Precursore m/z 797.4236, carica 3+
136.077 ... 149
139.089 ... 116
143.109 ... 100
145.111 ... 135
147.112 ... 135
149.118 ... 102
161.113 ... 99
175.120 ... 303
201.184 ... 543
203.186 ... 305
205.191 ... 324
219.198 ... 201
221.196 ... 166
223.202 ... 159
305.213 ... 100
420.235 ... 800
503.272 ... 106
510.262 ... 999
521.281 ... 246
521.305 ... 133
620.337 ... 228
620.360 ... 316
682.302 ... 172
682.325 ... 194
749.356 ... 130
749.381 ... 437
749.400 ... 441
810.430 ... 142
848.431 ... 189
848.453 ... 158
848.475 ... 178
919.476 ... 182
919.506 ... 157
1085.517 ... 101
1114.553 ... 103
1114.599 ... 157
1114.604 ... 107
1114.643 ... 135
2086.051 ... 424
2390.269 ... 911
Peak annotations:
* 175.120 = y(1)
* 510.262 = y(4)
* 682.325 = y(6)
* 1114.604 = y(7)
* 420.235 = b(1)
* 521.281 = b(2)
* 620.360 = b(3)
* 749.400 = b(4)
* 848.475 = b(5)
* 919.506 = b(6)
* 503.272 = b(2)-H2O
* 2390.269 = prec
* 305.213 = tag ion
Sequence: (+304.21)-DTVEVALEDK(+304.21)GDSTFR, almost certain, 99%
Mods: an iTRAQ 8-plex tag on the N-terminus and an iTRAQ 8-plex tag on K10; Calculated mass: 2389.2586 Da; Error: -4.0 ppm; Matched intensity: 48%; Source protein: Calponin-homology (CH) domain-containing protein (FLNC, A0ABI7X0H7); Protein positions: 423-438; Protein's organism: Felis catus; Residues the ladder does not order: L7-D9, G11-D12, S13-F15

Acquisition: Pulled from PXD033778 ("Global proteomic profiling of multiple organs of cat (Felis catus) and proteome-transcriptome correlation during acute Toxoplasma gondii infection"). The sample was taken from Felis catus. Proteolysis: trypsin. Analysis was carried out on TripleTOF 5600.